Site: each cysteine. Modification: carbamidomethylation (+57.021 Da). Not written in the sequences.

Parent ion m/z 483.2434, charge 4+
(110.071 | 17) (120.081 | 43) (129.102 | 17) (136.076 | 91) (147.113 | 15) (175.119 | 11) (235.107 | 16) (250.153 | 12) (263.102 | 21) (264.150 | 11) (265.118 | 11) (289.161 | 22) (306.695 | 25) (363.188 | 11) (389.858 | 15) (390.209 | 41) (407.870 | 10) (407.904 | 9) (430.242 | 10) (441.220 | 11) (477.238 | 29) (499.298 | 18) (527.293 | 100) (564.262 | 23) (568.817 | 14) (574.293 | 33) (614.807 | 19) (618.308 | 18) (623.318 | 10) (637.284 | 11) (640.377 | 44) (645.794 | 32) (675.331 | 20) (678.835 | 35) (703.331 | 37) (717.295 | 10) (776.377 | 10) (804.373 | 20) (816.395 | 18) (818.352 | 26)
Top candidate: LRQEIYSSHNQPSTGGR
Confidence in the match: confident, 99%
PTMs: none; Formula: C80H128N28O28; Calculated monoisotopic mass: 1928.9453 Da; Share of listed intensity explained: 59%; Backbone bonds with an ion: 10 of 16; Source protein: Protein POF1B (POF1B, Q8WVV4); Location: 527-543; Protein's organism: Homo sapiens; Neutral mass: 1928.944 Da; Stretches of unproven order: L1-E4, S7-H9
Annotation: 110.071 (immonium H), 136.076 (immonium Y), 175.119 (y1), 264.150 (b4^2+), 289.161 (y3), 390.209 (y4), 477.238 (y5), 499.298 (a4), 527.293 (b4), 564.262 (y11^2+), 574.293 (y6), 614.807 (b10^2+), 637.284 (y12-NH3^2+), 640.377 (b5), 645.794 (y12^2+), 678.835 (b11^2+), 816.395 (y8)

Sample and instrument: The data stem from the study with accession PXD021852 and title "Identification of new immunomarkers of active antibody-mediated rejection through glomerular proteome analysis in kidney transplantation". The sample comes from Homo sapiens. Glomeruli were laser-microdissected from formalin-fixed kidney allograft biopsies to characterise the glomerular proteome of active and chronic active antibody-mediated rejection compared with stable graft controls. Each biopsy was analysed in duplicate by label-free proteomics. Recorded for this sample: material: laser-microdissected glomeruli from FFPE kidney allograft biopsy. Proteolysis: trypsin. Measured on Orbitrap Fusion Lumos.